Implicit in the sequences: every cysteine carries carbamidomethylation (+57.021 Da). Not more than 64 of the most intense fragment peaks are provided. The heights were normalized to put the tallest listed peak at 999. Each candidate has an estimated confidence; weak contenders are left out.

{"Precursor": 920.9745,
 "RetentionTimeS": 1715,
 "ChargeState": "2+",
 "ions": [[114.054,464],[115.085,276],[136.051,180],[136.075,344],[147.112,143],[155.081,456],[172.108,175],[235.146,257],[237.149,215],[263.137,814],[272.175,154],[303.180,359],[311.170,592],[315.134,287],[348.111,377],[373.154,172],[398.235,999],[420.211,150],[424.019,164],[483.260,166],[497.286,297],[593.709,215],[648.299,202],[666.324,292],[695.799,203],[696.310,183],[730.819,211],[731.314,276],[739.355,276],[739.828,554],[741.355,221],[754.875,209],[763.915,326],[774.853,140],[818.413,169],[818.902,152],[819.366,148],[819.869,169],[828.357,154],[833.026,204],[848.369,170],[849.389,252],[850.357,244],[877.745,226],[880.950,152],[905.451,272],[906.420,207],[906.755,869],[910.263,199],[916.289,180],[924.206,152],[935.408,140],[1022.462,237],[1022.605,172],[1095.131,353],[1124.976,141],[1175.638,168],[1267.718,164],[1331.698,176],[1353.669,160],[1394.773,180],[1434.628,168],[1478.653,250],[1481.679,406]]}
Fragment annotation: 114.05 [b1], 147.11 [y1], 315.13 [b3], 648.30 [b6], 666.32 [y6], 763.92 [y14^2], 818.41 [b8], 1175.64 [b11]
Peptide: (+42.01)-ASNPVHGLPFLPGMSFK
Estimated confidence: 0.90
Formula: C86H129N21O22S; Error: +0.1 ppm; Matched intensity: 12%; Bonds covered: 6 of 16; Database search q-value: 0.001; From protein: EF-hand domain-containing protein 1 (EFHC1, A0A9L0R456); Location: 2-18

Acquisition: Source species: Equus caballus. Recorded for this sample: material: spermatozoa; method: reversed-phase UHPLC, positive ESI, Q-TOF, auto MS/MS, label-free. The peptides result from digestion with trypsin. MS/MS fragmentation: CID.